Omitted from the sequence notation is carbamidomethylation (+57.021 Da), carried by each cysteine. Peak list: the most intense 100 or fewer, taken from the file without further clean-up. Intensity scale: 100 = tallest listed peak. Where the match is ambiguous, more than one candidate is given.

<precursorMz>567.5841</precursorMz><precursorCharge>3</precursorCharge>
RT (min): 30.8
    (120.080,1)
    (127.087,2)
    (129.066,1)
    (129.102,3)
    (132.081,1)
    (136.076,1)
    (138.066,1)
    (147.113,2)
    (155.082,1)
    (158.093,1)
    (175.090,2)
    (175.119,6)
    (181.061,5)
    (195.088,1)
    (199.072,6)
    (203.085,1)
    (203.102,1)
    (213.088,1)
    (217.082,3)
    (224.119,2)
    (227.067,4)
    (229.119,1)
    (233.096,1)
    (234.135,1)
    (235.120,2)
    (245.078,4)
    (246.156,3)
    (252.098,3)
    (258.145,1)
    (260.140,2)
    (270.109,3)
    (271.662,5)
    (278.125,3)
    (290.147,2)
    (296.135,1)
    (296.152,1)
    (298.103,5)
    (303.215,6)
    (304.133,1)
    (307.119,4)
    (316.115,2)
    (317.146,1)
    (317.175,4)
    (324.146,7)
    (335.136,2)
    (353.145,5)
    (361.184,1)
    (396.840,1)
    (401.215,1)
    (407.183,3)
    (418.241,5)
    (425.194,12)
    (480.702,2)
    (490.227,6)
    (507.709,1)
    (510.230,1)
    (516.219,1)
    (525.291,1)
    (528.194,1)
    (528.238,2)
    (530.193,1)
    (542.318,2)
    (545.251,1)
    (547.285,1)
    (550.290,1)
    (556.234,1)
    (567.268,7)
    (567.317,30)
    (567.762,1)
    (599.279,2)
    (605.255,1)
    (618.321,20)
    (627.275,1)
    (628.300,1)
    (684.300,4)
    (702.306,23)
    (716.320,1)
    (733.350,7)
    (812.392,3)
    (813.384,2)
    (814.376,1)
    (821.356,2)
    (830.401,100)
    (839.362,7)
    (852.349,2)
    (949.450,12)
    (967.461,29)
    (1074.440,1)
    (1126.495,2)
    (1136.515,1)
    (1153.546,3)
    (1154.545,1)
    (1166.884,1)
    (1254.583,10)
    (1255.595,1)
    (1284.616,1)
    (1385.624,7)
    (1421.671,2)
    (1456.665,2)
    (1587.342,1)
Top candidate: EDAMTWHPDAEDRK (confident)
Mods: none; Elemental formula: C71H105N21O26S; Error: +2.6 ppm; Cleavages seen: 12 of 13; Order not fixed by the main ion series: E1-D2
Fragment assignments: y1 = 147.11 | y2 = 303.22 | y3 = 418.24 | y4 = 547.29 | y5 = 618.32 | y6 = 733.35 | y7 = 830.40 | y8 = 967.46 | y9 = 1153.55 | y10 = 1254.58 | y11 = 1385.62 | y12 = 1456.67 | b2 = 245.08 | b3 = 316.12 | y1-H2O = 129.10 | y3-NH3 = 401.22 | y6-NH3 = 716.32 | y7-H2O = 812.39 | y8-H2O = 949.45 | y9-NH3 = 1136.52 | b2-H2O = 227.07 | b3-H2O = 298.10 | b5-H2O = 530.19 | a2 = 217.08 | internal-AM-CO = 175.09 | internal-AM = 203.09 | internal-PD = 213.09 | internal-MT = 233.10 | internal-HP = 235.12 | internal-WH-CO = 296.15 | internal-AMT = 304.13 | internal-WH = 324.15 | internal-TWH-H2O = 407.18 | internal-TWH = 425.19 | internal-PDAED = 528.19 | internal-MTWH = 556.23 | internal-PDAEDR = 684.30 | y9 isotope = 1154.55 | y10 isotope = 1255.60

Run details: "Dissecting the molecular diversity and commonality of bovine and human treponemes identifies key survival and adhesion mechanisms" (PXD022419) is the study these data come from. Cleaved with trypsin. The peptides were measured on Q Exactive.